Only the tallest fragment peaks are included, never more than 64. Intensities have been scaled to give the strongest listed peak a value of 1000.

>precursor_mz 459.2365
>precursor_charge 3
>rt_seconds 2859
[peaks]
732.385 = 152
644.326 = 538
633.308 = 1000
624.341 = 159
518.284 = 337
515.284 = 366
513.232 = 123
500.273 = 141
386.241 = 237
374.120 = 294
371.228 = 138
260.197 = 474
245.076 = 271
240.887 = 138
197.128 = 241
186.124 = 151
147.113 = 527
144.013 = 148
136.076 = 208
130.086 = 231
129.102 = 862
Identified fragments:
147.113: y1
260.197: y2
518.284: y4
633.308: y5
732.385: y6
386.241: b4
515.284: b5
644.326: b6
129.102: y1-18
130.086: y1-17
371.228: y3-18
500.273: y4-18
186.124: GK internal
245.076: DE internal
374.120: DEE internal
What it could be: {"SGKLEEVDEELK": "99%"}
Precursor error: -0.1 ppm
Matched intensity: 85%
Cleavages seen: 7 of 11
From protein: INO80 complex subunit B (LOC113505931, A0A7E5WUU3)
Location: 131-142
Protein's organism: Trichoplusia ni
Neutral mass: 1374.688 Da
Stretches of unproven order: S1-L4

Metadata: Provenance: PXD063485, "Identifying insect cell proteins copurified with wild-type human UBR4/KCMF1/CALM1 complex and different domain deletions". Species of origin: Trichoplusia ni. Sample conditions: strain: High Five cells; material: purified recombinant human UBR4/KCMF1/CALM1 complex with copurified insect proteins; extract: HisTrap affinity and size-exclusion purification. Digested with trypsin. The peptide ions were fragmented by HCD; the mass spectrometer was Orbitrap Exploris 480.